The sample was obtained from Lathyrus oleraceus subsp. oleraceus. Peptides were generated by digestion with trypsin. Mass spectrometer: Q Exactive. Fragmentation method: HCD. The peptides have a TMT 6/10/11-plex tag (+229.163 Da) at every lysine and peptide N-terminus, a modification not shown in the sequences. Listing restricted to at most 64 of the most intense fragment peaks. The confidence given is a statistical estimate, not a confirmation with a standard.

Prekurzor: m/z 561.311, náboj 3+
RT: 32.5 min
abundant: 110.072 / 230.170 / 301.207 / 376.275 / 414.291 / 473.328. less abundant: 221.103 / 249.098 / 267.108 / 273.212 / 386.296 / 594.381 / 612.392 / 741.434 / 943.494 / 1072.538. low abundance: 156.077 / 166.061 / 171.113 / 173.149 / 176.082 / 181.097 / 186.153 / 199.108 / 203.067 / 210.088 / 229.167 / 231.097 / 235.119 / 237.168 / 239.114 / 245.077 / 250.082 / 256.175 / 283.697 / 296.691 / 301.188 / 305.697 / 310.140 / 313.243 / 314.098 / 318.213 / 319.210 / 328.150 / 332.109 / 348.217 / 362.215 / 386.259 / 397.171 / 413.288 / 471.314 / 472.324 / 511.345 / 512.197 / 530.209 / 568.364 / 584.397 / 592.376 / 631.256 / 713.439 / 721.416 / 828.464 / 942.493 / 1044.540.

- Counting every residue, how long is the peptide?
  Length: 11 residues.

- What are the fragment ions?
    376.275 y1 +K
  473.328 y2 +P
  237.168 y2(2+)
  305.697 y3(2+) +H
  301.207 b1 +A
  414.291 b2 +L
  511.345 b3 +P
  612.392 b4 +T
  741.434 b5 +E
  828.464 b6 +S
  943.494 b7 +D
  1072.538 b8 +E
  592.376 y3-H2O
  721.416 y4-H2O
  594.381 b4-H2O
  273.212 a1
  386.296 a2
  584.397 a4
  713.439 a5
  1044.540 a8
  171.113 int PT-CO
  181.097 int PT-H2O
  199.108 int PT
  203.067 int SD
  231.097 int TE
  235.119 int HP
  239.114 int EH-CO
  245.077 int DE
  249.098 int EH-H2O
  267.108 int EH
  310.140 int PTE-H2O
  314.098 int ESD-H2O
  328.150 int PTE
  332.109 int ESD
  530.209 int PTESD
  110.072 imm H
  230.170 tag ion

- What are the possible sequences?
  #1 ALPTESDEHPK: 99%

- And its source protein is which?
  60S ribosomal protein L18a-2 (KIW84_015067, A0A9D5GZV6, Pisum sativum), residues 48 to 58.

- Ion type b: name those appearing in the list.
  b1, b2, b3, b4, b5, b6, b7 and b8.